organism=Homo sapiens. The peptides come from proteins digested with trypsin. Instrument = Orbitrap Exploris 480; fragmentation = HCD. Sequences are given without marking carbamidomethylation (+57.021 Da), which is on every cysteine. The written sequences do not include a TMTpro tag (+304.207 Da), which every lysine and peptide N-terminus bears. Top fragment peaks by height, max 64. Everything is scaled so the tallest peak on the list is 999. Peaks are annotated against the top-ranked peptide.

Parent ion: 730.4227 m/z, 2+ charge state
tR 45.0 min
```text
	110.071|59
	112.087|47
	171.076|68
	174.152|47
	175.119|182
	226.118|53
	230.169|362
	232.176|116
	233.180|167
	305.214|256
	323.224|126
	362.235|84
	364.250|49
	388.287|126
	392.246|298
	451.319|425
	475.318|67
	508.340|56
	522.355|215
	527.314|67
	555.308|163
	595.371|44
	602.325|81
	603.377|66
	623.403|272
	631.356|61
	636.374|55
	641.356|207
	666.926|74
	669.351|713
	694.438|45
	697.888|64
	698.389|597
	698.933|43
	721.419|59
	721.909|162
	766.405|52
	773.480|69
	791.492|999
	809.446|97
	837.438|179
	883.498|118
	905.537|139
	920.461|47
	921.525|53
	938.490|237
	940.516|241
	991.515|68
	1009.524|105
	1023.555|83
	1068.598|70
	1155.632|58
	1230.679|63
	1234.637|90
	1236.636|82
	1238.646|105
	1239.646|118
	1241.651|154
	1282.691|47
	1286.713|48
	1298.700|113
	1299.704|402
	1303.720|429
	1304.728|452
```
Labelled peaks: 305.214: cleaved tag; 364.250: a1+; 392.246: b1+; 451.319: y1+; 522.355: y2+; 527.314: a2+; 555.308: b2+; 623.403: y3+; 641.356: a3+; 669.351: b3+; 694.438: y4+; 721.419: precursor-H2O++; 721.909: precursor-NH3++; 766.405: b4+; 773.480: y5-H2O+; 791.492: y5+; 809.446: a5+; 837.438: b5+; 905.537: y6+; 938.490: b6+; 991.515: b7-H2O+; 1009.524: b7+; 1068.598: y7+
Peptide: SYNPATAK (confidence 99%)
Modifications: only the fixed ones; Calculated monoisotopic mass: 1458.8328 Da; Mass error: -1.3 ppm; Explained intensity: 48%; Bond coverage: 7 of 7; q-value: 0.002; Source protein: Carbonic anhydrase 1 (CA1, P00915); Organism: Homo sapiens; Cleavage: one end was not made by the enzyme